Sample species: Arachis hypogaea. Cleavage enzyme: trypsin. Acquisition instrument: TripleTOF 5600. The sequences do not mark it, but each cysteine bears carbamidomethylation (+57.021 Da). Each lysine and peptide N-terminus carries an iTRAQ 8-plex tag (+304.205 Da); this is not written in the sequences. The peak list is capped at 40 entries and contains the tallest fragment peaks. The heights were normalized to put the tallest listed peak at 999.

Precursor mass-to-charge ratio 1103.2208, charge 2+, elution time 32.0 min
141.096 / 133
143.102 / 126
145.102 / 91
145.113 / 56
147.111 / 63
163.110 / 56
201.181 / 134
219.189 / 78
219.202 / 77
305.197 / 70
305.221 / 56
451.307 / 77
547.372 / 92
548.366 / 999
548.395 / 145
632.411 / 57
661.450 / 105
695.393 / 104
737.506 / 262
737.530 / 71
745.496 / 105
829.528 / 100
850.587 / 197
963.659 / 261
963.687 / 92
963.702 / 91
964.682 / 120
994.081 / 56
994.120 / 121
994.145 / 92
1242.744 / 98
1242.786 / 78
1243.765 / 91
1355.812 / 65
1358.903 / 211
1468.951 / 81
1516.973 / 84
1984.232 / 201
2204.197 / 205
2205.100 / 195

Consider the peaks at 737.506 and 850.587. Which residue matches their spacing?
Gap of 113.081 observed, consistent with residue mass 113.084 for leucine or isoleucine (L/I).

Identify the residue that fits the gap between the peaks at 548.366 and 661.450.
The residue matching the gap of 113.084 is leucine or isoleucine (L/I), residue mass 113.084.

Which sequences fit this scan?
- KIIPLGQWLPK	99%

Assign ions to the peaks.
451.307 y1
548.366 y2
661.450 y3
737.506 b1
829.528 b9 2+
850.587 b2
963.687 b3
1242.744 y8
1355.812 y9
1358.903 b7